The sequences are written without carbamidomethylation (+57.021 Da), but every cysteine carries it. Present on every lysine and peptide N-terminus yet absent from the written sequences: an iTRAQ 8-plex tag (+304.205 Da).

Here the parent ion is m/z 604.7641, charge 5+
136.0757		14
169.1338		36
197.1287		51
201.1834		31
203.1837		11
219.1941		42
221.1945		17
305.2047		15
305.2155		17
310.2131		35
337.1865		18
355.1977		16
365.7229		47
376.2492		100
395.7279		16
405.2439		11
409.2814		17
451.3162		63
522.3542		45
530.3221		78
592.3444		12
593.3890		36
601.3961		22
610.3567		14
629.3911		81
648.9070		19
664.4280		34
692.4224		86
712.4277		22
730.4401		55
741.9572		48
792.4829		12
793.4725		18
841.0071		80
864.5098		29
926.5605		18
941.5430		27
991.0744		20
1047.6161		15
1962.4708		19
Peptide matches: {"APGVTPVIVSNPTVSKAEAAAK": "99%"}
Share of listed intensity explained: 81%
Order not fixed by the main ion series: P2-G3, P6-V7, S10-N11
Peak assignments:
y1 451.3162
y2 522.3542
y3 593.3890
y4 664.4280
y5 793.4725
y6 864.5098
y7 2+ 648.9070
y8 2+ 692.4224
y9 2+ 741.9572
y10 2+ 792.4829
y11 2+ 841.0071
y13 2+ 941.5430
y14 2+ 991.0744
y15 2+ 1047.6161
b1 376.2492
b3 530.3221
b4 629.3911
b5 730.4401
b7 926.5605
b5-H2O 712.4277
a4 601.3961
PV-CO internal 169.1338
PV internal 197.1287
PVI internal 310.2131
PGVT internal 355.1977
PVIV internal 409.2814
PVIVSN internal 610.3567
tag ion 305.2155

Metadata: The sample under study is from Phaeodactylum tricornutum. These spectra were measured on LTQ Orbitrap Velos.